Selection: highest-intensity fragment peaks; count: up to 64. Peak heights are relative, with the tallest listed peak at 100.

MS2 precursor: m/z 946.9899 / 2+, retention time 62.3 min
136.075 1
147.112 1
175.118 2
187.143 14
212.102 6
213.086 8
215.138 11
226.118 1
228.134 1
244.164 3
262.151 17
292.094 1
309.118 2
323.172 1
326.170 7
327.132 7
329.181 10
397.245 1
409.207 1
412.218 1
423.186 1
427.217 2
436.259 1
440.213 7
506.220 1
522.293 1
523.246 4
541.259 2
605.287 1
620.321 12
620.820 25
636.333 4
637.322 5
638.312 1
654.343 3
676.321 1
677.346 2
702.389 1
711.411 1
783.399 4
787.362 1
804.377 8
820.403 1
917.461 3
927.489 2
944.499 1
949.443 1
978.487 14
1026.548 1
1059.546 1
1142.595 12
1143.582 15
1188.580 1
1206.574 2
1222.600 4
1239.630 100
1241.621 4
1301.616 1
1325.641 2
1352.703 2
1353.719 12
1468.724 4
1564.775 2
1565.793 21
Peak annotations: 175.118: y1, 187.143: a2, 212.102: internal NP, 213.086: internal PD, 215.138: b2, 226.118: internal PQ, 228.134: internal IN, 262.151: y2, 323.172: internal PPQ, 326.170: internal PDL, 329.181: b3, 409.207: b4-NH3, 440.213: internal INPD, 523.246: b5-H2O, 541.259: b5, 605.287: y5, 620.321: y11²⁺, 636.333: b6-H2O, 637.322: b6-NH3, 654.343: b6, 676.321: y6, 787.362: y7-NH3, 804.377: y7, 917.461: y8, 1142.595: y10, 1222.600: y11-NH3, 1239.630: y11, 1352.703: y12, 1564.775: y14
Ranking:
#1 TINPDLPPQIQAEVDSR 0.99
Molecular formula: C81H133N23O29 | Theoretical neutral mass: 1891.9640 Da | Error: +0.7 ppm | Matched intensity: 64% | Backbone bonds with an ion: 11 of 16 | Neutral mass: 1891.965 Da

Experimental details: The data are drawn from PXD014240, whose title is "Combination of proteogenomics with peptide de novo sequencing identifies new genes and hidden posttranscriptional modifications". Taxonomy: Sordaria macrospora. Recorded for this sample: strain: R19027 (wild type); genotype: wild type; genome: PRJNA391581; material: mycelium; time: 7 days; medium: BMM liquid medium; method: trypsin digestion, pH 8. The proteins underwent trypsin digestion.